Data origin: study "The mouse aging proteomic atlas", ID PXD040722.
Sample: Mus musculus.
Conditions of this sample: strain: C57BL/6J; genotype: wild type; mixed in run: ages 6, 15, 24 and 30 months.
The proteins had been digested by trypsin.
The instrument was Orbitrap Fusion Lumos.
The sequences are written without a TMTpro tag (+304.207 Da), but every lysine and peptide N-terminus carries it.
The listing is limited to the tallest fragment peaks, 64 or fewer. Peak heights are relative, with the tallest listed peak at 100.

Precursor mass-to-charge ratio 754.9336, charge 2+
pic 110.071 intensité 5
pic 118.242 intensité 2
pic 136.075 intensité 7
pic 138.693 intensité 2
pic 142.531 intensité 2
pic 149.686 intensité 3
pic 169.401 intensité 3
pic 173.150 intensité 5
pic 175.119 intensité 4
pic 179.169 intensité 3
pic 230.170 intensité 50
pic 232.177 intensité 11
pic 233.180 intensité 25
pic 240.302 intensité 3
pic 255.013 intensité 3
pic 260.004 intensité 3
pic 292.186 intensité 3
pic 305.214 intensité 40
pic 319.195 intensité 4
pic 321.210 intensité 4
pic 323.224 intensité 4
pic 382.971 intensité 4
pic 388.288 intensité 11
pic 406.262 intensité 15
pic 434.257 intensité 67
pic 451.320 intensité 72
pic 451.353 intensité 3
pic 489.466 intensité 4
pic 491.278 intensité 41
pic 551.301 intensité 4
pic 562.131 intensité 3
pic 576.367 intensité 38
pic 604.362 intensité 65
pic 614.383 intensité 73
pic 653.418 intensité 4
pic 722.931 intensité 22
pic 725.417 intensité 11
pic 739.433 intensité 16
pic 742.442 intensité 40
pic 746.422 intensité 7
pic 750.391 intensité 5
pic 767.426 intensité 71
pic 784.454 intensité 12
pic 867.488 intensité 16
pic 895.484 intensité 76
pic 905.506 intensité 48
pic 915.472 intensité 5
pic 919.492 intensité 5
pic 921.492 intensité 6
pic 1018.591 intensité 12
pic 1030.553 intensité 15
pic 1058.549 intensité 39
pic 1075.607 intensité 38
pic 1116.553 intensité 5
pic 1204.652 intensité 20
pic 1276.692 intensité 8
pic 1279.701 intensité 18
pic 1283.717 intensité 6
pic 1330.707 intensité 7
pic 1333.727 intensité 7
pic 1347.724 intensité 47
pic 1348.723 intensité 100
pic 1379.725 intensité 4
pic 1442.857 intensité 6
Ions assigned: 451.320 -> y1 | 614.383 -> y2 | 742.442 -> y3 | 905.506 -> y4 | 1018.591 -> y5 | 1075.607 -> y6 | 434.257 -> b1 | 491.278 -> b2 | 604.362 -> b3 | 767.426 -> b4 | 895.484 -> b5 | 1058.549 -> b6 | 725.417 -> y3-NH3 | 406.262 -> a1 | 576.367 -> a3 | 739.433 -> a4 | 867.488 -> a5 | 1030.553 -> a6 | 746.422 -> precursor-NH3²⁺ | 136.075 -> immonium Y | 305.214 -> tag ion
Sequence: EGLYQYK - 99%
PTMs: only the fixed ones
Mass error: -0.3 ppm
Bonds covered: 6 of 6
Neutral mass: 1507.853 Da